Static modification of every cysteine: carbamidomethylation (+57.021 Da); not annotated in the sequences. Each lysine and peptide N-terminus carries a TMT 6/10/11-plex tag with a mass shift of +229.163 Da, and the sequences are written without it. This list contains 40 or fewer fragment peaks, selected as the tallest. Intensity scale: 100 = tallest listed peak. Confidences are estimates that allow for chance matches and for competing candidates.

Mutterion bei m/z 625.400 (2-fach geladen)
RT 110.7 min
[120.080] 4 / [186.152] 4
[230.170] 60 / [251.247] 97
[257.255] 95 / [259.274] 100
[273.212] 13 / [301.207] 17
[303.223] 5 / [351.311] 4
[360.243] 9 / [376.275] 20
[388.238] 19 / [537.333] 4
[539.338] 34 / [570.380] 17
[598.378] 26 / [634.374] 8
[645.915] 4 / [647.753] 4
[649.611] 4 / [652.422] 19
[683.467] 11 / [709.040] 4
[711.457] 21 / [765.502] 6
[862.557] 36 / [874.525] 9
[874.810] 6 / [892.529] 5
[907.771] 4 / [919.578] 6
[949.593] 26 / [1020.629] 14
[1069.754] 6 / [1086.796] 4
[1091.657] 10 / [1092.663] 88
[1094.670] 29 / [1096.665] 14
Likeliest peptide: ASPLLYK [confident, 99%]
PTMs: only the fixed ones | Formula: C54[13C]8H102N10[15N]2O14 | Monoisotopic mass: 1248.7848 Da | Matched intensity: 40% | Bonds covered: 6 of 6 | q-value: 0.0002 | Protein match: Alpha/beta hydrolase fold-3 domain-containing protein (MGAL_10B028443, A0A8B6FEK5) | Protein positions: 335-341 | Neutral mass: 1248.785 Da
Labelled peaks: y1 = 376.28, y2 = 539.34, y3 = 652.42, y4 = 765.50, y5 = 862.56, y6 = 949.59, b1 = 301.21, b2 = 388.24, b4 = 598.38, b5 = 711.46, b6 = 874.53, a1 = 273.21, a2 = 360.24, a4 = 570.38, a5 = 683.47, whole tag = 230.17

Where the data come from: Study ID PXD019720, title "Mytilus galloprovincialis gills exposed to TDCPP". Derived from Mytilus galloprovincialis. Sample details: run type: fraction series; material: gills; mixed conditions: control, solvent control (acetone) and TDCPP 10 µg/L at 7 and 28 days; extract: high pH reversed-phase peptide fraction; fraction: fraction 7. Cleavage enzyme: trypsin. For these measurements the instrument was LTQ Orbitrap Elite.